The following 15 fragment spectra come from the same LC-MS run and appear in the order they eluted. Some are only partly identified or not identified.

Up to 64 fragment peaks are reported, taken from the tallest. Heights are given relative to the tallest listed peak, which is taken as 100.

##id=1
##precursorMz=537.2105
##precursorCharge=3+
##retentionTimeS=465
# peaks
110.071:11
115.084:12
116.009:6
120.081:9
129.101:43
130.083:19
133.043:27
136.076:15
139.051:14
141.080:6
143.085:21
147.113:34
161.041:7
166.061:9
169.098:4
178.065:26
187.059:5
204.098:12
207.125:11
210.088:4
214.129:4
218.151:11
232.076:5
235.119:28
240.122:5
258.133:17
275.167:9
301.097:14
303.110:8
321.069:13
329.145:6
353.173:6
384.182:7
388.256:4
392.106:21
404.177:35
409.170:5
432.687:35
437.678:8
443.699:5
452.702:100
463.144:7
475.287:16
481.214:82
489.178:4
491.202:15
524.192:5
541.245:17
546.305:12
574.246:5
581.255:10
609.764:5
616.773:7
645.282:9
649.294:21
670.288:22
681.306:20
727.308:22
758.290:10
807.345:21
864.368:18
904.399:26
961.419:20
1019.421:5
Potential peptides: {"C(+57.02)C(+57.02)AAADPH(+57.02)EC(+57.02)YAK": 0.55, "C(+57.02)C(+57.02)AAADPHE(+57.02)C(+57.02)YAK": 0.15}
The site of the modification is ambiguous.
Interpreted peaks, assuming the first:
- y1, 147.113
- y2, 218.151
- y4, 541.245
- y5, 670.288
- y6, 864.368
- y6(2+), 432.687
- y7, 961.419
- y7(2+), 481.214
- y9(2+), 574.246
- y10(2+), 609.764
- y11(2+), 645.282
- b2, 321.069
- b3, 392.106
- b4, 463.144
- y1-H2O, 129.101
- a1, 133.043
- int(C(+57.02)AA), 303.110
- int(AAAD), 329.145
- imm(H), 110.071
- imm(Y), 136.076

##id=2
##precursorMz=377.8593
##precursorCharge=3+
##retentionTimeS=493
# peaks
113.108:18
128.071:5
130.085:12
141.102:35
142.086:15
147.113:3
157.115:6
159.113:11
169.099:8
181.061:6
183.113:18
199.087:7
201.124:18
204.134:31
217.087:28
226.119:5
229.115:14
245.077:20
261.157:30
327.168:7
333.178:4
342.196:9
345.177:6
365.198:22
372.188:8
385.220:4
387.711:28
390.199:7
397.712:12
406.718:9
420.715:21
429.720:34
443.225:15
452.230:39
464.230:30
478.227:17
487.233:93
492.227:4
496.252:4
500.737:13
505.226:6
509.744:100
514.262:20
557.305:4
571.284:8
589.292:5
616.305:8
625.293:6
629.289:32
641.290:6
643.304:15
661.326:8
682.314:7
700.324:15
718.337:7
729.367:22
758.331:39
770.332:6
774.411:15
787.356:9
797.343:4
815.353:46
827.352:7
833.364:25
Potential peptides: {"LDELRDE(+57.02)GK": 0.40, "LDELRDEGK(+57.02)": 0.35}
The site of the modification is ambiguous.
Interpreted peaks, assuming the first:
- y1, 147.113
- y2, 204.134
- y3, 390.199
- y4, 505.226
- y5, 661.326
- y6, 774.411
- y6(2+), 387.711
- y7(2+), 452.230
- y8(2+), 509.744
- b2, 229.115
- y1-NH3, 130.085
- y7-H2O(2+), 443.225
- y8-H2O(2+), 500.737
- a2, 201.124
- precursor-NH3(3+), 372.188
- int(LRD), 385.220
- int(DELR), 514.262
- int(LRDE(+57.02)), 571.284

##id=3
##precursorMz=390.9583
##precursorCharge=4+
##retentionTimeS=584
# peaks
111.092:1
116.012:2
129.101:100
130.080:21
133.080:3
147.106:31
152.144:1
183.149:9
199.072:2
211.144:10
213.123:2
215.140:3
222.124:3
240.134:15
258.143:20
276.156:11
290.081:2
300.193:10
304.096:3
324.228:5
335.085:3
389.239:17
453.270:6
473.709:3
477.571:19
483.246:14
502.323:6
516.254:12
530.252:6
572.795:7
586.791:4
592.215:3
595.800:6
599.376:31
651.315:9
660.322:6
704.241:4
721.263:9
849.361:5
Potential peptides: {"LKEC(+57.02)C(+57.02)E(+14.02)KPLLEK": 0.75, "LKEC(+57.02)C(+57.02)EK(+14.02)PLLEK": 0.10, "LKE(+14.02)C(+57.02)C(+57.02)EKPLLEK": 0.05}
The site of the modification is ambiguous.
Interpreted peaks, assuming the first:
- y2, 276.156
- y3, 389.239
- y4, 502.323
- y5, 599.376
- y5(2+), 300.193
- y9(2+), 595.800
- y10(2+), 660.322
- y11(3+), 483.246
- b8(2+), 530.252
- b9(2+), 586.791
- y1-H2O, 129.101
- y2-H2O, 258.143
- y10-H2O(2+), 651.315
- int(PLL), 324.228
- int(PLLE), 453.270

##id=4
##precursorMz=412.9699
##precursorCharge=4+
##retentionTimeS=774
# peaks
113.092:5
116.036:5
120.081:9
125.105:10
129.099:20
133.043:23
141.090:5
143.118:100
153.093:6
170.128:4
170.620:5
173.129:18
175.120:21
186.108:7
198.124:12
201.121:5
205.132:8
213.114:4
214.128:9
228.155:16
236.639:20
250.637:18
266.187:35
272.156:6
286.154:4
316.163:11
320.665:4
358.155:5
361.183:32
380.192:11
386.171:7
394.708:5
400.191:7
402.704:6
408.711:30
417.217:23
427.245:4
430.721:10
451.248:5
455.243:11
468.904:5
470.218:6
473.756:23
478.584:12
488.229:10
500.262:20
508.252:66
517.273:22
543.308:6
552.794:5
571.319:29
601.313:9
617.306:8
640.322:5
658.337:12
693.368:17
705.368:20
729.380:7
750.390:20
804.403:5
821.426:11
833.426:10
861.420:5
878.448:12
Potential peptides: unassigned

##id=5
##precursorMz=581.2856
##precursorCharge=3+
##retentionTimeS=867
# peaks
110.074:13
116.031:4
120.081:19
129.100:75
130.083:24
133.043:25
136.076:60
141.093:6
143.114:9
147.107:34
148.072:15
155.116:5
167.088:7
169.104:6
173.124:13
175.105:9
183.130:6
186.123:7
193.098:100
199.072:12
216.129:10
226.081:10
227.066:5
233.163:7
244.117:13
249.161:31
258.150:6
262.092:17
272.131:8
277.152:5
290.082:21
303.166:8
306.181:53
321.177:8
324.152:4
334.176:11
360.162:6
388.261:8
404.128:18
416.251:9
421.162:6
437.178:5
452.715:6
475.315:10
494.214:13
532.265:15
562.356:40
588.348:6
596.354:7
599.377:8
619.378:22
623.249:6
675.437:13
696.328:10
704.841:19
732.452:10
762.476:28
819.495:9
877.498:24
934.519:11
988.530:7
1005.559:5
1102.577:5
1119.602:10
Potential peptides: {"(+57.02)-YIC(+57.02)ENQDSISSKLK": 0.70}
Interpreted peaks:
- y5, 562.356
- y6, 675.437
- y7, 762.476
- y8, 877.498
- y9, 1005.559
- y10, 1119.602
- y12(2+), 704.841
- b2, 334.176
- b4, 623.249
- y9-NH3, 988.530
- y10-NH3, 1102.577
- y12-NH3(2+), 696.328
- a1, 193.098
- a2, 306.181
- int(C(+57.02)E), 290.082
- int(SSK), 303.166
- int(ISSK), 416.251
- imm(C(cam)), 133.043
- imm(Y), 136.076

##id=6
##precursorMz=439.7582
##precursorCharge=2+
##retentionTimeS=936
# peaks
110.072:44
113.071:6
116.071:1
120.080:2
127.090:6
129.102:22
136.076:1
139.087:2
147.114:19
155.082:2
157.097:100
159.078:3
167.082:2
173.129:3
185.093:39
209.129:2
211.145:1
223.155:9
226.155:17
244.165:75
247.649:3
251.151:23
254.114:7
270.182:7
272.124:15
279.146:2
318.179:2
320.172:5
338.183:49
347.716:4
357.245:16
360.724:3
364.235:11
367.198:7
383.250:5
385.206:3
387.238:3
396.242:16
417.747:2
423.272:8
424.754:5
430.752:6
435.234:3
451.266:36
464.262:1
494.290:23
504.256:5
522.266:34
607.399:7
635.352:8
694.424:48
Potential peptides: {"(+26.02)-SASLHLPK": 0.45}
Interpreted peaks:
- y1, 147.114
- y2, 244.165
- y3, 357.245
- y5, 607.399
- y6, 694.424
- y6(2+), 347.716
- b2, 185.093
- b3, 272.124
- b4, 385.206
- b5, 522.266
- b6, 635.352
- b6(2+), 318.179
- y1-H2O, 129.102
- y2-H2O, 226.155
- b2-H2O, 167.082
- b3-H2O, 254.114
- b4-H2O, 367.198
- b5-H2O, 504.256
- a2, 157.097
- precursor-H2O(2+), 430.752
- int(AS), 159.078
- int(LP), 211.145
- int(LH-CO), 223.155
- int(LH), 251.151
- int(SLH-H2O), 320.172
- int(SLH), 338.183
- int(LHL), 364.235
- int(SLHL), 451.266
- imm(H), 110.072

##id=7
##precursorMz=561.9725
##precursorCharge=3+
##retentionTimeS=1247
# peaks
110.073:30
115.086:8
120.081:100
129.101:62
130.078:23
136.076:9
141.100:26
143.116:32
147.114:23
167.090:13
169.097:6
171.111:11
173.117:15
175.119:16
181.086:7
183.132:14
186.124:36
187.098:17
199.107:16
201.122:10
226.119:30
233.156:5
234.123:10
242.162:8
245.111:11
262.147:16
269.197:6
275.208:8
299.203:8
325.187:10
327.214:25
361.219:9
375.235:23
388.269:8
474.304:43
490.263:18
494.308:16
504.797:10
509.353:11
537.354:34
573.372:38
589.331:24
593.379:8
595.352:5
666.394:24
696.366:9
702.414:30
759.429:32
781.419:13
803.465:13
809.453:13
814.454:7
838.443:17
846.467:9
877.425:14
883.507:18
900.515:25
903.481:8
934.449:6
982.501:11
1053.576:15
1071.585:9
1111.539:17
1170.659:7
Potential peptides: {"(+57.02)-RIPIEDGSGEVVLSR": 0.70}
Interpreted peaks:
- y1, 175.119
- y3, 375.235
- y4, 474.304
- y5, 573.372
- y6, 702.414
- y7, 759.429
- y8, 846.467
- b2, 327.214
- b4, 537.354
- b5, 666.394
- b6, 781.419
- b7, 838.443
- b9, 982.501
- b10, 1111.539
- b5-NH3(2+), 325.187
- a4, 509.353

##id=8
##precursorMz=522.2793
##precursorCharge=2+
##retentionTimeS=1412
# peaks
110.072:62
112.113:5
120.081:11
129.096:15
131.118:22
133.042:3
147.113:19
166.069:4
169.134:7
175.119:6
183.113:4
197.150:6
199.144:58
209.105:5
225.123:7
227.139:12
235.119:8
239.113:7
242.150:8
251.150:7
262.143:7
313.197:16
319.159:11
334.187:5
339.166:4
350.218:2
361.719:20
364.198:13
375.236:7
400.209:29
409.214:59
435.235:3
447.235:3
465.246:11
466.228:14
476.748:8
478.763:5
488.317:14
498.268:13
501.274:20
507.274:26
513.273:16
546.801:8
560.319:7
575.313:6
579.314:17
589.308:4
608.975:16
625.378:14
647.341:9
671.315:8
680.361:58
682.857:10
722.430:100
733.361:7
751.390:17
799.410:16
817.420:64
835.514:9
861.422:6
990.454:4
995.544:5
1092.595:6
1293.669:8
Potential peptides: {"(+26.02)-SLHTLFGDK": 0.70}
Interpreted peaks:
- y1, 147.113
- y2, 262.143
- y3, 319.159
- y4, 466.228
- y5, 579.314
- y6, 680.361
- y7, 817.420
- y7(2+), 409.214
- b2, 227.139
- b3, 364.198
- b4, 465.246
- y7-H2O, 799.410
- y7-H2O(2+), 400.209
- b4-H2O, 447.235
- b5-H2O, 560.319
- a2, 199.144
- precursor-H2O(2+), 513.273
- int(HT), 239.113
- int(LH), 251.150
- imm(H), 110.072
- imm(F), 120.081

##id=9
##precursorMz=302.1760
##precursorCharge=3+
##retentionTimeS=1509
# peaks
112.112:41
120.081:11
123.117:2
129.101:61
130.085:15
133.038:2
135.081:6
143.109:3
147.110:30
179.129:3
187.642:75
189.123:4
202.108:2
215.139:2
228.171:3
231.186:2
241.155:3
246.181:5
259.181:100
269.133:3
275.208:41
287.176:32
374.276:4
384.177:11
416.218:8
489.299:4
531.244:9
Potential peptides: {"(+26.02)-FLEDVKK": 0.90}
Mods: an acetaldehyde adduct on the N-terminus; Error: -0.4 ppm; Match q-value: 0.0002; Order not fixed by the main ion series: F1-L2
Interpreted peaks:
- y2, 275.208
- y3, 374.276
- y3(2+), 187.642
- y4, 489.299
- b2, 287.176
- b3, 416.218
- b4, 531.244
- y1-H2O, 129.101
- y1-NH3, 130.085
- y3-NH3(2+), 179.129
- a2, 259.181
- int(VK), 228.171
- imm(F), 120.081

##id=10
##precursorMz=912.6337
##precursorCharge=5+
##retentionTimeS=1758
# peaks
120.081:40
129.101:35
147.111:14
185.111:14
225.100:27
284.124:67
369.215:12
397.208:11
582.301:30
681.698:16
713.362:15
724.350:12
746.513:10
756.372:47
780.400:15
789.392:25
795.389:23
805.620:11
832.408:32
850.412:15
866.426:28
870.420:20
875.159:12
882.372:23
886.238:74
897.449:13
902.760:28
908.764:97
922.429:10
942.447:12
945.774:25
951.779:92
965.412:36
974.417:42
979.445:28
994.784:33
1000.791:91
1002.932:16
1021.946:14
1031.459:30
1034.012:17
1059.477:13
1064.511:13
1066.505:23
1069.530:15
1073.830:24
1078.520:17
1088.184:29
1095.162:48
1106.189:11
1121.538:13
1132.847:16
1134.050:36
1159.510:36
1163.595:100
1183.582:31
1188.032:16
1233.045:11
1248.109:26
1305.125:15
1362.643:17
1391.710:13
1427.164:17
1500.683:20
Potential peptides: {"LKEC(+57.02)C(+57.02)EKPLLEKSH(+57.02)C(+57.02)IAEVENDEMPADLPSLAADFVESK": 0.05, "LK(+57.02)EC(+57.02)C(+57.02)EKPLLEKSHC(+57.02)IAEVENDEMPADLPSLAADFVESK": 0.05, "LKEC(+57.02)C(+57.02)EK(+57.02)PLLEKSHC(+57.02)IAEVENDEMPADLPSLAADFVESK": 0.05, "LKEC(+57.02)C(+57.02)EKPLLEK(+57.02)SHC(+57.02)IAEVENDEMPADLPSLAADFVESK": 0.05}
The site of the modification is ambiguous.
Interpreted peaks, assuming the first:
- y1, 147.111
- y6, 724.350
- y7, 795.389
- y8, 866.426
- y11, 1163.595
- y11(2+), 582.301
- y13, 1391.710
- y15(2+), 780.400
- b24(2+), 1500.683
- b24(3+), 1000.791
- b27(3+), 1095.162
- y1-H2O, 129.101
- int(PAD), 284.124
- int(PSLA), 369.215
- int(PADL), 397.208
- imm(F), 120.081

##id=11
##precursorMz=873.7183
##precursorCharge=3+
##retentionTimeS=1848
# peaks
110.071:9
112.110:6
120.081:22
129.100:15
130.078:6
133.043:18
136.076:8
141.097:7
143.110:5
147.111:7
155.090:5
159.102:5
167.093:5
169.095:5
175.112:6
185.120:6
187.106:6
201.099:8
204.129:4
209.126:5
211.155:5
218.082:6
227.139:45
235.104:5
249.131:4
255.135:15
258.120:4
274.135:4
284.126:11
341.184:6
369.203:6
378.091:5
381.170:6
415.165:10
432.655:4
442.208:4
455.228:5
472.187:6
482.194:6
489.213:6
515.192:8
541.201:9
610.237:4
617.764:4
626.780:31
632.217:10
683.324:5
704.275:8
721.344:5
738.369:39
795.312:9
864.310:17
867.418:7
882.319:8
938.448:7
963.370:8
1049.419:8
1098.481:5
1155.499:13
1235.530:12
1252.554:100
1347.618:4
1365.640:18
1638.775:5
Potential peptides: {"(+26.02)-DLC(+57.02)GC(+57.02)YSVSSVLPGC(+57.02)AEPWNHGK": 0.85}
Mods: an acetaldehyde adduct on the N-terminus, carbamidomethylation on C3, carbamidomethylation on C5 and carbamidomethylation on C15; Error: -0.8 ppm; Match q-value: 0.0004; Order not fixed by the main ion series: D1-L2, Y6-S7, S9-V11, P18-G22
Interpreted peaks:
- y1, 147.111
- y6, 738.369
- y7, 867.418
- y8, 938.448
- y9, 1098.481
- y10, 1155.499
- y11, 1252.554
- y11(2+), 626.780
- y12, 1365.640
- y12(2+), 683.324
- y15, 1638.775
- b2, 255.135
- b3, 415.165
- b4, 472.187
- b5, 632.217
- b7, 882.319
- y2-NH3, 187.106
- y6-NH3, 721.344
- y11-NH3, 1235.530
- y12-H2O, 1347.618
- b7-H2O, 864.310
- b8-H2O, 963.370
- a2, 227.139
- int(C(+57.02)GC(+57.02)), 378.091
- int(PGC(+57.02)AE), 515.192
- imm(H), 110.071
- imm(C(cam)), 133.043
- imm(Y), 136.076

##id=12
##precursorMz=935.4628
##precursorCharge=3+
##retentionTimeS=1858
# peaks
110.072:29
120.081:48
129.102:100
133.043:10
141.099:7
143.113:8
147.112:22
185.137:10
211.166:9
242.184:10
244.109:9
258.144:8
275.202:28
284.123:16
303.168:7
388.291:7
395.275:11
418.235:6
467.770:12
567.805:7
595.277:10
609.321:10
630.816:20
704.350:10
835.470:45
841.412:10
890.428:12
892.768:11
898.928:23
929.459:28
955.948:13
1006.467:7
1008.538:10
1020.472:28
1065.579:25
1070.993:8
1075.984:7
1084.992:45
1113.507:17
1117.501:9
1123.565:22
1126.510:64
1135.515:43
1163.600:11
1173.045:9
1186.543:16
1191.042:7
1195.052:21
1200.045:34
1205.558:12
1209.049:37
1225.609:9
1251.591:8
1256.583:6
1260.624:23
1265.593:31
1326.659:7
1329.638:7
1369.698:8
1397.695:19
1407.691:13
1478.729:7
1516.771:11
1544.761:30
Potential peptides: {"(+26.02)-LVRPEVDVMC(+57.02)TAFHDNEETFLKK": 0.40}
Interpreted peaks:
- y1, 147.112
- y3, 388.291
- y8, 1008.538
- y9, 1123.565
- y10, 1260.624
- y10(2+), 630.816
- y11, 1407.691
- y11(2+), 704.350
- y12, 1478.729
- y20(2+), 1205.558
- b3, 395.275
- b7, 835.470
- b7(2+), 418.235
- b8(2+), 467.770
- b9, 1065.579
- b10, 1225.609
- b11, 1326.659
- b12, 1397.695
- b13, 1544.761
- b14(2+), 841.412
- b15(2+), 898.928
- b16(2+), 955.948
- b17(2+), 1020.472
- b18(2+), 1084.992
- b19(2+), 1135.515
- b20(2+), 1209.049
- b21(2+), 1265.593
- b22(2+), 1329.638
- y1-H2O, 129.102
- b18-H2O(2+), 1075.984
- b19-H2O(2+), 1126.510
- b20-H2O(2+), 1200.045
- b21-H2O(2+), 1256.583
- a12, 1369.698
- a13, 1516.771
- precursor-H2O(3+), 929.459
- int(LK), 242.184
- imm(H), 110.072
- imm(F), 120.081
- imm(C(cam)), 133.043

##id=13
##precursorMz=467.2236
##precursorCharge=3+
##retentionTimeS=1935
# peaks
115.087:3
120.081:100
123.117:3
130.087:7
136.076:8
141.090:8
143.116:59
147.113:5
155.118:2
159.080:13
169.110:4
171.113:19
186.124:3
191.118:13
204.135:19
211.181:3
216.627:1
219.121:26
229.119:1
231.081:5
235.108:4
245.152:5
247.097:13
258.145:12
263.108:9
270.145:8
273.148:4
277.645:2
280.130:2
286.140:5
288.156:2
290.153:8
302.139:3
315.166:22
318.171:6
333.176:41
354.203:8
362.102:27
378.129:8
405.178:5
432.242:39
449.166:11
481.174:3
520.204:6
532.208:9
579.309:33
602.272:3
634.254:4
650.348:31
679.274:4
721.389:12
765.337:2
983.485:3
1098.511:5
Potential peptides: {"AVMDDFAAFVE(+57.02)K": 0.40, "AVMDDFAAFVEK(+57.02)": 0.30}
The site of the modification is ambiguous.
Interpreted peaks, assuming the first:
- y1, 147.113
- y2, 333.176
- y3, 432.242
- y3(2+), 216.627
- y4, 579.309
- y5, 650.348
- y6, 721.389
- y8, 983.485
- y9, 1098.511
- b2, 171.113
- b5, 532.208
- b6, 679.274
- y1-NH3, 130.087
- y2-H2O, 315.166
- a2, 143.116
- int(VE(+57.02)-CO), 258.145
- int(VE(+57.02)), 286.140
- int(MDD), 362.102
- int(DDF), 378.129
- int(DFAA), 405.178
- int(DDFA), 449.166
- imm(F), 120.081

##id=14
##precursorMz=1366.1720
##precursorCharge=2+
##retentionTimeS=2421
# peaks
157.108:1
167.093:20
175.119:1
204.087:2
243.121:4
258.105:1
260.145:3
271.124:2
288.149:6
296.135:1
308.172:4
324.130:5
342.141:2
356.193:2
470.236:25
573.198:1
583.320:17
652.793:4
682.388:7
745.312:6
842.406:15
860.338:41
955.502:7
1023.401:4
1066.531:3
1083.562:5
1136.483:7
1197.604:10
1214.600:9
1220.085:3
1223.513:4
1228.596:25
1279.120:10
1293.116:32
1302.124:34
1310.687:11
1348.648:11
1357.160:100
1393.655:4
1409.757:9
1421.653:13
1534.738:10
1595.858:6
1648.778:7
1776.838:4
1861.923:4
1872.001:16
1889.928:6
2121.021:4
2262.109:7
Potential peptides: {"RMPC(+57.02)AEDYLSVVLNQLC(+57.02)VLH(+57.02)EK": 0.70}
Interpreted peaks:
- y3, 470.236
- y4, 583.320
- y5, 682.388
- y7, 955.502
- y8, 1083.562
- y9, 1197.604
- y10, 1310.687
- y11, 1409.757
- y13, 1595.858
- y15, 1872.001
- b2, 288.149
- b6, 745.312
- b7, 860.338
- b8, 1023.401
- b9, 1136.483
- b10, 1223.513
- b12, 1421.653
- b13, 1534.738
- b14, 1648.778
- b15, 1776.838
- b16, 1889.928
- b19, 2262.109
- b20(2+), 1228.596
- b21(2+), 1293.116
- y8-NH3, 1066.531
- y21-H2O(2+), 1279.120
- b2-NH3, 271.124
- b11-H2O(2+), 652.793
- b20-NH3(2+), 1220.085
- a12, 1393.655
- a16, 1861.923
- precursor-H2O(2+), 1357.160
- int(H(+57.02)E-CO), 296.135
- int(LH(+57.02)), 308.172
- int(H(+57.02)E), 324.130
- int(LNQ), 356.193
- int(PC(+57.02)AED), 573.198

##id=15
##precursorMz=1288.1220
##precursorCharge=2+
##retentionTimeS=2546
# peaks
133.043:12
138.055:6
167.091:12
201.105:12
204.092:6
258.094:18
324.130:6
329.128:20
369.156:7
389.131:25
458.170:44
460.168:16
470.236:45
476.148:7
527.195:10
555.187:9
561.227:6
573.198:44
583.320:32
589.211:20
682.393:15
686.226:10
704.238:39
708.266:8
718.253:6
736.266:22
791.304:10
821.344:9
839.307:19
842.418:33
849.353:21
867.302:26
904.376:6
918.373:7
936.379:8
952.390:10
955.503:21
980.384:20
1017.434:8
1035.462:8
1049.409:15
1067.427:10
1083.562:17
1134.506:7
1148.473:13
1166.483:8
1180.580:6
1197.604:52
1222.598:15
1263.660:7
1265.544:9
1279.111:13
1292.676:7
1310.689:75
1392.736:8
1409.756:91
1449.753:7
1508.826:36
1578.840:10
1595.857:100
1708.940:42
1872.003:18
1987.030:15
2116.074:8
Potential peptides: {"MPC(+57.02)AEDYLSVVLNQLC(+57.02)VLH(+57.02)EK": 0.60, "MPC(+57.02)AEDYLSVVLNQLC(+57.02)VLHE(+57.02)K": 0.15}
The site of the modification is ambiguous.
Interpreted peaks, assuming the first:
- y3, 470.236
- y4, 583.320
- y5, 682.393
- y6, 842.418
- y7, 955.503
- y8, 1083.562
- y9, 1197.604
- y10, 1310.689
- y11, 1409.756
- y12, 1508.826
- y13, 1595.857
- y14, 1708.940
- y15, 1872.003
- y16, 1987.030
- y17, 2116.074
- y20(2+), 1222.598
- b3, 389.131
- b4, 460.168
- b5, 589.211
- b6, 704.238
- b7, 867.302
- b8, 980.384
- b9, 1067.427
- b10, 1166.483
- b11, 1265.544
- y9-NH3, 1180.580
- y10-H2O, 1292.676
- y11-NH3, 1392.736
- y13-NH3, 1578.840
- b6-H2O, 686.226
- b9-H2O, 1049.409
- b10-H2O, 1148.473
- a2, 201.105
- a7, 839.307
- a8, 952.390
- precursor-H2O(2+), 1279.111
- int(H(+57.02)E), 324.130
- int(PC(+57.02)A), 329.128
- int(PC(+57.02)AE), 458.170
- int(C(+57.02)AED), 476.148
- int(PC(+57.02)AED), 573.198
- int(PC(+57.02)AEDY), 736.266
- imm(C(cam)), 133.043

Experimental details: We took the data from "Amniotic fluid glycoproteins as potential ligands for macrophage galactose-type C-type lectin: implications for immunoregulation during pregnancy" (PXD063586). The sample material stems from Homo sapiens. The study tests whether human amniotic fluid glycoproteins bind the macrophage galactose-type C-type lectin (MGL, CLEC10A), a possible immunoregulatory route during pregnancy. Amniotic fluid proteins were isolated by MGL pull-down and by the GalNAc-binding lectins WFL and VVL, and identified by LC-MS/MS. MGL-isolated proteins were also separated by gel into fractions. Proteins were cut into peptides with trypsin. Instrument of acquisition: Orbitrap Exploris 480.